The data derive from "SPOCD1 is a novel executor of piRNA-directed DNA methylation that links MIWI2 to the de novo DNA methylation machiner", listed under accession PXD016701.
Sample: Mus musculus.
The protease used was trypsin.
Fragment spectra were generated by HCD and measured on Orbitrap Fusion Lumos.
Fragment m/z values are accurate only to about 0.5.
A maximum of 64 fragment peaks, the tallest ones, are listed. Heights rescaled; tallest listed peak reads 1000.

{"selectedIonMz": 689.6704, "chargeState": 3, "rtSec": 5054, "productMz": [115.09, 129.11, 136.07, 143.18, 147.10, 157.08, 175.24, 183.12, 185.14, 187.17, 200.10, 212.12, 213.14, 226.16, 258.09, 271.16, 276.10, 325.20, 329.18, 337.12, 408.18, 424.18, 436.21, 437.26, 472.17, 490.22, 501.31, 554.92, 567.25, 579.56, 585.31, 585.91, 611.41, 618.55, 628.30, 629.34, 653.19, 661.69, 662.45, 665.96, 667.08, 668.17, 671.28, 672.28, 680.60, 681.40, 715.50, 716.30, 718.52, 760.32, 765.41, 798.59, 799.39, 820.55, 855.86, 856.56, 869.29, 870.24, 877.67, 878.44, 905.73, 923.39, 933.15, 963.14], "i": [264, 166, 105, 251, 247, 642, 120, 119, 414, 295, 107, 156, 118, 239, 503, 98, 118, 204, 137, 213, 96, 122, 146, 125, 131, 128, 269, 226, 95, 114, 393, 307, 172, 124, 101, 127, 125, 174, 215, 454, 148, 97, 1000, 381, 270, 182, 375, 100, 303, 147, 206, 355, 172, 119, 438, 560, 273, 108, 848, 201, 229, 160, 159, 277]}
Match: AADVDC[Carbamidomethyl]LTLGQYMQPTKR
Conf.: almost certain
Mods: carbamidomethylation on C6
Monoisotopic mass: 2065.9925 Da
Share of listed intensity explained: 35%
Bonds covered: 13 of 17
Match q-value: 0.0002
Precursor neutral mass: 2065.989 Da
Residues the ladder does not order: L7-T8, G10-Q11, P15-K17
Peak labels:
a2: 115.09
imm Y: 136.07
b2: 143.18
y1-H2O: 157.08
y1: 175.24
b3: 258.09
y10+++: 408.18
b5: 472.17
y4: 501.31
y9++: 554.92
y10++ or y5-H2O: 611.41
y5: 629.34
y17+++: 665.96
y12++: 718.52
y6: 760.32
y13++: 798.59
y14++: 855.86
y15++: 905.73
y7: 923.39
y16++: 963.14